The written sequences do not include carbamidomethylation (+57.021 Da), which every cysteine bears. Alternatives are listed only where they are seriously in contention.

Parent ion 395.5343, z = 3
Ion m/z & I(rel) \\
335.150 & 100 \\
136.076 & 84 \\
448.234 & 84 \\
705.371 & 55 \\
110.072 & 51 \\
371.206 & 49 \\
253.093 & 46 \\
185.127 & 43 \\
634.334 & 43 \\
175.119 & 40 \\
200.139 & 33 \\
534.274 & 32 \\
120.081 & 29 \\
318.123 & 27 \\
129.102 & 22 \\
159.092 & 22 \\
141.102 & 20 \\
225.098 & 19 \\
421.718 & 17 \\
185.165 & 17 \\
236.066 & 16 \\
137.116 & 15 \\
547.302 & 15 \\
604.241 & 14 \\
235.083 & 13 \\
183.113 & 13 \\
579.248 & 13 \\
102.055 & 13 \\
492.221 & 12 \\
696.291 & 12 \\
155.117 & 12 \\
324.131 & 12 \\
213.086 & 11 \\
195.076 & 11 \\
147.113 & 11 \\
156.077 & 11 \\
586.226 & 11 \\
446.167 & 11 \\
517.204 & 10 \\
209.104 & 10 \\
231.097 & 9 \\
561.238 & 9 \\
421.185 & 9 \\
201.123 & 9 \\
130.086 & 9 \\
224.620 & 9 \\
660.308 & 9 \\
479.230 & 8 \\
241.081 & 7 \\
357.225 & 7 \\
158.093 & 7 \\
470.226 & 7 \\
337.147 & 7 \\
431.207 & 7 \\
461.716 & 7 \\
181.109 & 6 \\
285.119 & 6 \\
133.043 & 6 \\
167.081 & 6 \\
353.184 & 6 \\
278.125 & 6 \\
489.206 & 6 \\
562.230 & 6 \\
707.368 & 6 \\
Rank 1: NIDHASVICR
Confidence: firm, 99%
Theoretical neutral mass: 1183.5768 Da; Mass error: +3.6 ppm; Matched intensity: 48%; Cleavages seen: 8 of 9; Taxon: Homo sapiens; Order taken from the database: N1-I2
Peak labels:
110.072 → immonium H
133.043 → immonium C(cam)
158.093 → y1-NH3
175.119 → y1
181.109 → int. HA-CO
200.139 → a2
209.104 → int. HA
224.620 → y3++
225.098 → int. DH-CO
253.093 → int. DH
318.123 → y2-NH3
324.131 → int. DHA
335.150 → y2
421.718 → y7++
431.207 → y3-NH3
448.234 → y3
470.226 → y8-H2O++
479.230 → y8++
547.302 → y4
634.334 → y5
705.371 → y6

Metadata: The sample material stems from Homo sapiens. Conditions of this sample: material: breast tumour tissue (FFPE) spiked with super-SILAC mix. Acquired with HCD fragmentation.